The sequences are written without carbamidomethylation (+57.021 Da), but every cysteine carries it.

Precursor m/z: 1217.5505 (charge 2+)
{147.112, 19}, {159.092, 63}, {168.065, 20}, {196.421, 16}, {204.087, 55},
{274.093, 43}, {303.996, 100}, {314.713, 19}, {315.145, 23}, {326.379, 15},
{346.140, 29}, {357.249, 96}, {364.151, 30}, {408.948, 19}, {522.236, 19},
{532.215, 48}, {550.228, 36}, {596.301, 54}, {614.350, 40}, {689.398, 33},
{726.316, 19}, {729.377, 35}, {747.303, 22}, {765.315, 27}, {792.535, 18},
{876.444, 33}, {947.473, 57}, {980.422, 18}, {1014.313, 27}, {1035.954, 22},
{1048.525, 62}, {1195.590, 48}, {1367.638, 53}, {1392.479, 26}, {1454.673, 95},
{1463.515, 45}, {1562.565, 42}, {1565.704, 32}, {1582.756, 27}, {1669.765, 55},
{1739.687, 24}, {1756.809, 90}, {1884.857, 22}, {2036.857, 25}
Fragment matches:
y1: 147.112
y3: 357.249
y5: 614.350
y6: 729.377
y7: 876.444
y8: 947.473
y9: 1048.525
y10: 1195.590
y12: 1367.638
y13: 1454.673
y14: 1582.756
y15: 1669.765
y16: 1756.809
y17: 1884.857
y18^2: 1035.954
b3: 364.151
b4: 550.228
b6: 765.315
b8: 980.422
y14-NH3: 1565.704
b3-H2O: 346.140
b4-H2O: 532.215
b6-H2O: 747.303
a4: 522.236
WQ internal: 315.145
imm. W: 159.092
Candidates, best first:
  ESFWQSSQSGDFTAFDEQPLK | confident, 99%
Modified residues: none
Chemical formula: C109H152N26O38
Explained intensity: 65%
Bonds covered: 15 of 20
Protein: Torsin-1A-interacting protein 1 (TOR1AIP1, F1N4E5)
Protein positions: 260-280

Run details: Species: Bos taurus. Peptides were produced with trypsin as the protease. Recorded with HCD fragmentation (instrument: Q Exactive).